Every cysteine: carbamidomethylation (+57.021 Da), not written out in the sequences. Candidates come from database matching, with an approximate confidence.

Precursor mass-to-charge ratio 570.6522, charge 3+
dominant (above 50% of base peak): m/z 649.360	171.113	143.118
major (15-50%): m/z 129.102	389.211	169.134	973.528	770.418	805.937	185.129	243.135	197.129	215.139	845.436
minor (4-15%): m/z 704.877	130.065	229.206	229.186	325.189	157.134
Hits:
  VAIEPVQKDEVINQK (good)
Mass error: -0.7 ppm
From protein: Kinesin-like protein unc-104 (unc-104, P23678)
Organism: Caenorhabditis elegans
Stretches of unproven order: I3-E4, P5-Q7, D9-I12, N13-K15
Labelled peaks:
129.102  y1-H2O
143.118  a2
157.134  int AI-CO
169.134  int PV-CO
171.113  b2
185.129  int AI
197.129  int PV
243.135  y4-NH3²⁺
325.189  int PVQ
389.211  y3
649.360  y11²⁺
704.877  y12-H2O²⁺
770.418  y13²⁺
805.937  y14²⁺
845.436  y7
973.528  y8

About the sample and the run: This one is from Caenorhabditis elegans. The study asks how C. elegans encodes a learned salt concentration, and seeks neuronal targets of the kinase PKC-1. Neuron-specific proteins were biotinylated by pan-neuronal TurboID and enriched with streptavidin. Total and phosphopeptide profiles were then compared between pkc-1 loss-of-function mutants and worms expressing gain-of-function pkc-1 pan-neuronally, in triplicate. Recorded for this sample: material: whole animals, neuronal proteins labelled by TurboID; genotype: pan-neuronal pkc-1(A160E) gain of function; pan-neuronal TurboID; time: young adult; extract: streptavidin-enriched proteins, total peptides. Proteolytic enzyme: trypsin. Recorded with HCD fragmentation (instrument: Q Exactive HF).